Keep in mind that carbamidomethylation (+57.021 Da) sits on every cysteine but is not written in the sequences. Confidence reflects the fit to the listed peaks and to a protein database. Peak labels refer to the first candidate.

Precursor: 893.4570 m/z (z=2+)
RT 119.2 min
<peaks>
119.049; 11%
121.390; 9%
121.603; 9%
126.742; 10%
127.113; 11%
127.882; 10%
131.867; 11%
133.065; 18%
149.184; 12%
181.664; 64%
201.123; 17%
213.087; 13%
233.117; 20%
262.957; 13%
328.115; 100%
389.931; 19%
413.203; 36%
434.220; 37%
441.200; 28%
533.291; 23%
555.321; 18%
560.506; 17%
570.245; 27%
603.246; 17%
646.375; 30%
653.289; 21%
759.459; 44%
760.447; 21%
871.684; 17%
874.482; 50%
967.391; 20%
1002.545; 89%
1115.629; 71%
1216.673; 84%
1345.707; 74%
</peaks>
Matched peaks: 434.22 [y4], 533.29 [y5], 646.38 [y6], 759.46 [y7], 874.48 [y8], 1002.55 [y9], 1115.63 [y10], 1216.67 [y11], 1345.71 [y12], 213.09 [b2], 328.12 [b3], 441.20 [b4], 570.25 [b5], 653.29 [b6-H2O], 413.20 [a4]
Rank 1: PDDIETLQDLIVGAMR - secure
Mods: none; Mass error: +0.9 ppm; Share of listed intensity explained: 68%; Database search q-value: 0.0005; Organism: Mycobacterium tuberculosis; Cleavage: one end was not made by the enzyme; Residues the ladder does not order: P1-D2, G13-R16

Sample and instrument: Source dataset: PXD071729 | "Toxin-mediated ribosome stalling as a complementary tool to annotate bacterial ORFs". Sample source (organism): Mycobacterium tuberculosis H37Rv. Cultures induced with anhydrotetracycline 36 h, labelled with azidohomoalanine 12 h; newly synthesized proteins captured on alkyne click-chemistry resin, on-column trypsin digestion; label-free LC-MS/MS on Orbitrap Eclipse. For digestion, trypsin was used. Instrument for these spectra: Orbitrap Eclipse.